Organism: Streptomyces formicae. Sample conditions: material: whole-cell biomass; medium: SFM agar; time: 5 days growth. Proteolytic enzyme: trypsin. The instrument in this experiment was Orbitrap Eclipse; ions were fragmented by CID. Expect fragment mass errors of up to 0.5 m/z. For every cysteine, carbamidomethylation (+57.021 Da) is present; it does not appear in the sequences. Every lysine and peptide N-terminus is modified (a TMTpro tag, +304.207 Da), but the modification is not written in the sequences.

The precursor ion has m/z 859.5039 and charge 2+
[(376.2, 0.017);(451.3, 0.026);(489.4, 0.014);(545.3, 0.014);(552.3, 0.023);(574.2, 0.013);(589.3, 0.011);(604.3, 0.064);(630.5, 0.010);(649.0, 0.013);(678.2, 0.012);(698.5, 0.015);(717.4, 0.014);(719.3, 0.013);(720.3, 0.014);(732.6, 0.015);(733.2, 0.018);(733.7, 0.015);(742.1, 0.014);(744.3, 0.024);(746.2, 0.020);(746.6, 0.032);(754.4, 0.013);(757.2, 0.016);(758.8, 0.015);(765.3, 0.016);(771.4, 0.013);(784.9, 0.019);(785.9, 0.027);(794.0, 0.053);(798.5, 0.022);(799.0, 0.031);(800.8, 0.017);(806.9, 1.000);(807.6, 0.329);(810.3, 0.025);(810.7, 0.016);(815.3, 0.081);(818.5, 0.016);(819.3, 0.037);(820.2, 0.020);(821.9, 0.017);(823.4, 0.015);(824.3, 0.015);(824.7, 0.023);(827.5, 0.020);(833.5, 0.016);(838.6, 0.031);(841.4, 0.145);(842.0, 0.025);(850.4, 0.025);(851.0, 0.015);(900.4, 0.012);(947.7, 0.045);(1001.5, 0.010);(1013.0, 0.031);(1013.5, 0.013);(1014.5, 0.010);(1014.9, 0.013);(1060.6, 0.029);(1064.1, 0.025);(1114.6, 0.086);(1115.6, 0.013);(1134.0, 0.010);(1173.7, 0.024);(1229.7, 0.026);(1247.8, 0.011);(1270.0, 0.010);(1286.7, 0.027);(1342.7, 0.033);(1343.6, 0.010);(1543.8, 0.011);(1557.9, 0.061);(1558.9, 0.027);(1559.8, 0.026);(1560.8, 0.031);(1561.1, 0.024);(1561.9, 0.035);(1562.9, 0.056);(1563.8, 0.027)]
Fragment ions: 1114.6 y9+, 1229.7 y10+ +D, 1342.7 y11+ +L, 604.3 b3+ +ALD, 947.7 b6+ +LTE, 1060.6 b7+ +L, 1173.7 b8+ +I, 1286.7 b9+ +L, 1115.6 y9+ isotope, 1343.6 y11+ isotope
Peptide: ALDLTELILQER - highly likely
PTMs: only the fixed ones
Chemical formula: C70[13C]7H133N17[15N]2O24
Share of listed intensity explained: 11%
Bond coverage: 7 of 11
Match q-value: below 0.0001
Species: Streptomyces formicae
Stretches of unproven order: L4-E6, Q10-R12